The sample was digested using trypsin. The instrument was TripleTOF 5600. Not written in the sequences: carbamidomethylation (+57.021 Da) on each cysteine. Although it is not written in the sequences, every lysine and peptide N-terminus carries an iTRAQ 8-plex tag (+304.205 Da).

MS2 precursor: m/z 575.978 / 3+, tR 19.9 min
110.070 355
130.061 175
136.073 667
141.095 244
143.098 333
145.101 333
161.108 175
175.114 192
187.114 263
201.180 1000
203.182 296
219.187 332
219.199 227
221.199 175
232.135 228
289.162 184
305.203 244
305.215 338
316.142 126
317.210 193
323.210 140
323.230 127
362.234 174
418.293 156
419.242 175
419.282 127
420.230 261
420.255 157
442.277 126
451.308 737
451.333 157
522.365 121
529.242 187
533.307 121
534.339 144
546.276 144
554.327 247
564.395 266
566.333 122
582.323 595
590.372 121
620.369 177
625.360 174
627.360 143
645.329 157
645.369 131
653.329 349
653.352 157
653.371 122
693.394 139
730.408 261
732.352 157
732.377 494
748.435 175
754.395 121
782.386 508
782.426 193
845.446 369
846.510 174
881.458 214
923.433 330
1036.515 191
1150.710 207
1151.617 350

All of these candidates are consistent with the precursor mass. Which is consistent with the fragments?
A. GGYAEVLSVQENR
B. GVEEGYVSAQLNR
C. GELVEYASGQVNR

A, peptide GGYAEVLSVQENR. Matched b and y ion counts: 9 for A, 2 for B and 2 for C.

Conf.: very strong
Labelled peaks: immonium Y = 136.073, y2 = 289.162, b1 = 362.234, y4-NH3 = 529.242, a3 = 554.327, b3 = 582.323, a4 = 625.360, y5 = 645.329, b4 = 653.352, y6 = 732.352, b5 = 782.386, y7 = 845.446, b6 = 881.458